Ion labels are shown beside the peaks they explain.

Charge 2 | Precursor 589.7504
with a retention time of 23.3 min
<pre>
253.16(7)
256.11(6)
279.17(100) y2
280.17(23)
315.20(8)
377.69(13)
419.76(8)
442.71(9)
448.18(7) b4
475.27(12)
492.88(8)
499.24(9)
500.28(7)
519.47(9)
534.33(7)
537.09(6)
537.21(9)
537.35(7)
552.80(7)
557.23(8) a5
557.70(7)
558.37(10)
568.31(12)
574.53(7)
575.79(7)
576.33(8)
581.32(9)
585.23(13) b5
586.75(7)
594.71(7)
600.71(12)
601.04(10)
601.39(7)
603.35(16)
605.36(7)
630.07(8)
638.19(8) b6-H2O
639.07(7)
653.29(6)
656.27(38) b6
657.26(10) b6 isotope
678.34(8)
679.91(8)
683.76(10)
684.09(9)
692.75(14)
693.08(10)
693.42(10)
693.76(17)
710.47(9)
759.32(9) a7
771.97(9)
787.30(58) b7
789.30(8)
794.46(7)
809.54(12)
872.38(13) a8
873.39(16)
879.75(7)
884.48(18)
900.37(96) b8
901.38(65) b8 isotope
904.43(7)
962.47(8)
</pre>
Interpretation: GC(cam)ETHAMLPY 99%
Modified residues: carbamidomethylation on C2
Monoisotopic mass: 1177.4896 Da
Intensity explained: 46%
Species: Homo sapiens
Order taken from the database: G1-T4, P9-Y10

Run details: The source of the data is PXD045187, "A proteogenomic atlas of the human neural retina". The sample was obtained from Homo sapiens. Recorded for this sample: material: neural retina; clinical group: healthy (no visual impairment). The digestion used chymotrypsin. Instrument = timsTOF Pro 2. Fragment masses are of low resolution, good to about 0.5 m/z.